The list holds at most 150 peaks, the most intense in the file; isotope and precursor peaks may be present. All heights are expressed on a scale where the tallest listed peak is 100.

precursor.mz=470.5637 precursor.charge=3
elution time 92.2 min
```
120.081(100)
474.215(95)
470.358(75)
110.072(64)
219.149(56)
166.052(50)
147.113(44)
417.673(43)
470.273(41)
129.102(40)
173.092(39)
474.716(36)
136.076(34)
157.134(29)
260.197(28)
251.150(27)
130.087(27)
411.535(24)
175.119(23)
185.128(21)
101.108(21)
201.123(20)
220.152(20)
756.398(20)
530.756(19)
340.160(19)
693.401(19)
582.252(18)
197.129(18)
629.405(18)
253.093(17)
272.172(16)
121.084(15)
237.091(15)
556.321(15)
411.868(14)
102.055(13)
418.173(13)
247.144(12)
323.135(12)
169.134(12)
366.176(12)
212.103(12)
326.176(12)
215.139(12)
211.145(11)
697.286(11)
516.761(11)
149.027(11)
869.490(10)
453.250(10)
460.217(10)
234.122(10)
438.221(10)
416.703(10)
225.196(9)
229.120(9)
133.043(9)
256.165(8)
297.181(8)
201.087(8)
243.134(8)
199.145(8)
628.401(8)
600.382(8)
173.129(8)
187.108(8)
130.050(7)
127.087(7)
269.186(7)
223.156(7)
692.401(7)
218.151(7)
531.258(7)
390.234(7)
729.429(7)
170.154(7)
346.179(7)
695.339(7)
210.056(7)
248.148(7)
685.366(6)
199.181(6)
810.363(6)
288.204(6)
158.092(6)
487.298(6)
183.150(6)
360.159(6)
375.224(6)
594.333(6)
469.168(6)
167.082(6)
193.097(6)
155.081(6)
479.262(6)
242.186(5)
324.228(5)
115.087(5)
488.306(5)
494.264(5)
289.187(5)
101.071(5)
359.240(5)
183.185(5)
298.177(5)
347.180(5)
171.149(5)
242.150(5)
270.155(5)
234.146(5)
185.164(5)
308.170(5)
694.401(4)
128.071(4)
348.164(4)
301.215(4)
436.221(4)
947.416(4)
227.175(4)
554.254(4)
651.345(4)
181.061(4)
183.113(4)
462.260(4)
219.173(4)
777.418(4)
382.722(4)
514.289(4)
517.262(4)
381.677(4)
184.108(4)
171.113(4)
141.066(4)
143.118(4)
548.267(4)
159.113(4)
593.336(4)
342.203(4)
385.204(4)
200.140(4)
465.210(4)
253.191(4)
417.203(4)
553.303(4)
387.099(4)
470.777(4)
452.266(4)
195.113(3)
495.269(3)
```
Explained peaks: y1 (166.052), y2 (237.091), b2 (251.150), b3 (366.176), b5 (582.252), b6 (695.339), b7²⁺ (416.703), b8 (947.416), b8²⁺ (474.215), b9²⁺ (530.756), y2-CH4SO (173.092), y5-CH4SO (514.289), y6-CH4SO (651.345), b3-H2O (348.164), b8-H2O²⁺ (465.210), a2 (223.156), a5 (554.254), DLL internal (342.203), HDSE internal (469.168), IHDL internal (479.262), E immonium (102.055), H immonium (110.072), b7²⁺+i (417.203), b8²⁺+i (474.716), b9²⁺+i (531.258)
Hits:
* IHDSEIHDLLAM[Oxidation] (99%)
Modifications: oxidation on M12
Calculated monoisotopic mass: 1408.6657 Da
Share of listed intensity explained: 24%
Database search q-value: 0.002
Protein match: Intermediate filament protein ifa-4 (ifa-4, P90900)
Position in protein: 249-260
Specificity: one end was not made by the enzyme
Order not fixed by the main ion series: I1-H2, S4-E5

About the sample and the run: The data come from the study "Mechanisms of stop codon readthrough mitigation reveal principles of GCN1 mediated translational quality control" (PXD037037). The study covers Caenorhabditis elegans and Homo sapiens. Cleavage enzyme: trypsin. Instrument: Q Exactive HF (fragmentation by HCD).